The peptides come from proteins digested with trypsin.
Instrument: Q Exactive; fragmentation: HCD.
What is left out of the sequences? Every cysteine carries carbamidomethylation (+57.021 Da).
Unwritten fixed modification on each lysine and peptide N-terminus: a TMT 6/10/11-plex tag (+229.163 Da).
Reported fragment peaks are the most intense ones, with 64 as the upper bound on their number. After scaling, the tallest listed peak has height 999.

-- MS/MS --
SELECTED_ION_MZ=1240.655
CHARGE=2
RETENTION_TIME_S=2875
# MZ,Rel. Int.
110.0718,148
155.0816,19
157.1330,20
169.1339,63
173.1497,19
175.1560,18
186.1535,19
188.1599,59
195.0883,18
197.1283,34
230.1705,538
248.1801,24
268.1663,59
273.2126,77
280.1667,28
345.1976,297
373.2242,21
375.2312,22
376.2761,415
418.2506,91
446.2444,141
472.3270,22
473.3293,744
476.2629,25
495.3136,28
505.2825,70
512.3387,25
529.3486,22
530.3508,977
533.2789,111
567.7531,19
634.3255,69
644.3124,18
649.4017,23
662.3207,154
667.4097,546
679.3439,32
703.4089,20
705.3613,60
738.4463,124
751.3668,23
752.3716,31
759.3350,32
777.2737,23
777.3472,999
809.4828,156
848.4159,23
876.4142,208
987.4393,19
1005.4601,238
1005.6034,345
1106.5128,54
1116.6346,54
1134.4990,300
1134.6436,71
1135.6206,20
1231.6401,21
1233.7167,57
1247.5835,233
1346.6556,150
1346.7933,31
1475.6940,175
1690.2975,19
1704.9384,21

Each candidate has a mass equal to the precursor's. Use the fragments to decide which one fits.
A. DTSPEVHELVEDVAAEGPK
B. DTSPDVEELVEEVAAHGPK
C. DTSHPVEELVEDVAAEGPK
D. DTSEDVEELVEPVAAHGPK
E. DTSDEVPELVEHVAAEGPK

It's D: DTSEDVEELVEPVAAHGPK.

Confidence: confident, 99%
Matched peaks: imm. H 110.0718; int GP 155.0816; int PV-CO 169.1339; int HG 195.0883; int PV 197.1283; intact tag 230.1705; int PVA 268.1663; b1 345.1976; y1 376.2761; a2 418.2506; b2 446.2444; y2 473.3293; int PVAAH 476.2629; a3 505.2825; y3-H2O 512.3387; y3 530.3508; b3 533.2789; a4 634.3255; b4-H2O 644.3124; y4-H2O 649.4017; b4 662.3207; y4 667.4097; y5 738.4463; b5-H2O 759.3350; b5 777.3472; y6 809.4828; a6 848.4159; b6 876.4142; b7-H2O 987.4393; b7 1005.4601; y8 1005.6034; a8 1106.5128; y9-H2O 1116.6346; b8 1134.4990; y9 1134.6436; prec-H2O^2 1231.6401; y10 1233.7167; b9 1247.5835; b10 1346.6556; y11 1346.7933; b11 1475.6940